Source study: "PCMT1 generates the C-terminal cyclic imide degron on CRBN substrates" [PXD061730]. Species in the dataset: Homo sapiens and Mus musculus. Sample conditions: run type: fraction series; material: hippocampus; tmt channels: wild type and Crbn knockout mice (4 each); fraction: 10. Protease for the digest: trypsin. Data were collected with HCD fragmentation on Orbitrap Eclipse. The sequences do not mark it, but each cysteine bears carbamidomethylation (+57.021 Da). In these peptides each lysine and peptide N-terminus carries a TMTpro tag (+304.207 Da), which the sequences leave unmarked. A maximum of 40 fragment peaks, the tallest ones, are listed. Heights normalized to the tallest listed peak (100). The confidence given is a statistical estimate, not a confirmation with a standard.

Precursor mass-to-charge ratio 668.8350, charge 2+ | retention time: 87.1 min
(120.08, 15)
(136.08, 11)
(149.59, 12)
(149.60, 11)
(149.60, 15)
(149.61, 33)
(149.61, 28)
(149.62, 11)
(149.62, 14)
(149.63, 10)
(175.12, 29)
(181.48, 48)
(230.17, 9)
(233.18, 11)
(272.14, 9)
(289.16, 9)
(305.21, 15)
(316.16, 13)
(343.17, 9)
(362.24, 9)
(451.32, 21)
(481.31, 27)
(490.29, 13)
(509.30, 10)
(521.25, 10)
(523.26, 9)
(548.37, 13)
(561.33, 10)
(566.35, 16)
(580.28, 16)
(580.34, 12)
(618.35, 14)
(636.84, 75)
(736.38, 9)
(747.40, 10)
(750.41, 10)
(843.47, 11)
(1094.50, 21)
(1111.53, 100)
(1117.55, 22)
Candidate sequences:
1) GFASM(ox)FSNR | confident
Mods: oxidation on M5; Elemental formula: C52[13C]7H90N14[15N]2O17S; Monoisotopic mass: 1335.6566 Da; Precursor mass error: -0.9 ppm; Matched intensity: 30%; Backbone bonds with an ion: 6 of 8; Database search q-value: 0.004; From protein: Acyl-coenzyme A thioesterase 11 (Acot11, Q8VHQ9)
Ions assigned: 120.08 imm(F), 175.12 y1, 272.14 y2-NH3, 289.16 y2, 305.21 tag ion, 362.24 b1, 481.31 a2, 509.30 b2, 523.26 y4, 580.34 b3, 636.84 prec-CH4SO++, 750.41 b5-CH4SO